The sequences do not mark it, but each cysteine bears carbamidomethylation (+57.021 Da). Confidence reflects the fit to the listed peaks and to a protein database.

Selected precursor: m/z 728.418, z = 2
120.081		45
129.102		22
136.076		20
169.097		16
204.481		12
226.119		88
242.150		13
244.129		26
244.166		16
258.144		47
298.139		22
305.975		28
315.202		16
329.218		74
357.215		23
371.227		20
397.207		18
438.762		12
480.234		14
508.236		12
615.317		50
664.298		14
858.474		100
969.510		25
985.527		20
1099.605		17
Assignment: VSGLIQPAEVFAPK
Confidence: high
Chemical formula: C68H110N16O19
Bonds covered: 5 of 13
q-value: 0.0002
Precursor neutral mass: 1454.821 Da
Residues the ladder does not order: V1-G3, I5-Q6, P7-F11, P13-K14
Identified fragments:
- 244.166: y2+
- 315.202: y3+
- 858.474: y8+
- 1099.605: y10+
- 244.129: b3+
- 357.215: b4+
- 129.102: y1-H2O+
- 969.510: y9-NH3+
- 169.097: b2-H2O+
- 226.119: b3-H2O+
- 329.218: a4+
- 242.150: int IQ
- 258.144: int SGL
- 298.139: int PAE
- 371.227: int SGLI
- 397.207: int PAEV
- 615.317: int PAEVFA
- 120.081: imm F

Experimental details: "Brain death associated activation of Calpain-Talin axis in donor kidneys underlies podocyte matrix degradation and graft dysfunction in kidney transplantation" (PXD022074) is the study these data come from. Species: Homo sapiens. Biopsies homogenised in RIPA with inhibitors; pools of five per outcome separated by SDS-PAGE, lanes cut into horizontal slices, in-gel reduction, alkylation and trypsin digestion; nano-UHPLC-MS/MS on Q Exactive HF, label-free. Experimental condition: run type: fraction series; material: kidney cortex biopsy, pooled; fraction: gel slice 05. The proteins were cleaved with trypsin. Spectra from Q Exactive HF.